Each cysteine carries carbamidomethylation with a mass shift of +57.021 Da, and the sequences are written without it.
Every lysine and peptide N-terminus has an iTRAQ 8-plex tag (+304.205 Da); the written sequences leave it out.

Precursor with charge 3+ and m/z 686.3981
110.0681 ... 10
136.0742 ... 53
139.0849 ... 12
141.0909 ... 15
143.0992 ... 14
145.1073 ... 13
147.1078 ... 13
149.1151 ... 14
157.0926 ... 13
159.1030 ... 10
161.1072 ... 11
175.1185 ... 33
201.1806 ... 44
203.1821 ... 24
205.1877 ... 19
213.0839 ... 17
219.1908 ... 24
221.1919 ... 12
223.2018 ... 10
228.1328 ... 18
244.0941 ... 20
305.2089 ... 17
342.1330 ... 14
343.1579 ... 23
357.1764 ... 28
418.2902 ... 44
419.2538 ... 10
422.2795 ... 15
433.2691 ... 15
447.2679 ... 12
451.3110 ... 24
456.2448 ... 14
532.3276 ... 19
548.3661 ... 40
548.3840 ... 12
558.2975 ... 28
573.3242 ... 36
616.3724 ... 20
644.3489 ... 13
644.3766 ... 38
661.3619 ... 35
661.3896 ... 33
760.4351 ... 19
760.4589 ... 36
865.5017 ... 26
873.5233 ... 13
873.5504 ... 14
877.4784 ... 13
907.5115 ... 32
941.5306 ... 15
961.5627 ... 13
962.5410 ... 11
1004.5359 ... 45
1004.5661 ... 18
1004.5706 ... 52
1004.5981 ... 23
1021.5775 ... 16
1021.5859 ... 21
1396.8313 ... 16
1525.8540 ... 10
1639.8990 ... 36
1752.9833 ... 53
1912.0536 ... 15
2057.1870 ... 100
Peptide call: LNEVLYPPLRPSQAR
Assignment confidence: 99%
Other candidates: none in contention
Modifications: only the fixed ones
Calculated monoisotopic mass: 2056.1736 Da
Precursor mass error: -0.6 ppm
Bonds covered: 8 of 14
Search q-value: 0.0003
Neutral mass: 2056.172 Da
Stretches of unproven order: P7-R10, P11-A14
Labelled peaks: {"136.0742": "imm Y", "175.1185": "y1+", "418.2902": "b1+", "456.2448": "int(NEVL)", "558.2975": "y5+", "644.3489": "b3-NH3+", "661.3896": "b3+", "760.4589": "b4+", "873.5233": "b5+", "907.5115": "y8-NH3+", "1004.5661": "y9-NH3+", "1021.5859": "y9+", "1396.8313": "y12+", "1525.8540": "y13+", "1639.8990": "y14+", "2057.1870": "precursor+"}

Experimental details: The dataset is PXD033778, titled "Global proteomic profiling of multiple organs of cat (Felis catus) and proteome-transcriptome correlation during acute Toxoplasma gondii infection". Sampled organism(s): Felis catus. Recorded for this sample: time: 7 days post-infection. Proteins were cut into peptides with trypsin. Which instrument? TripleTOF 5600.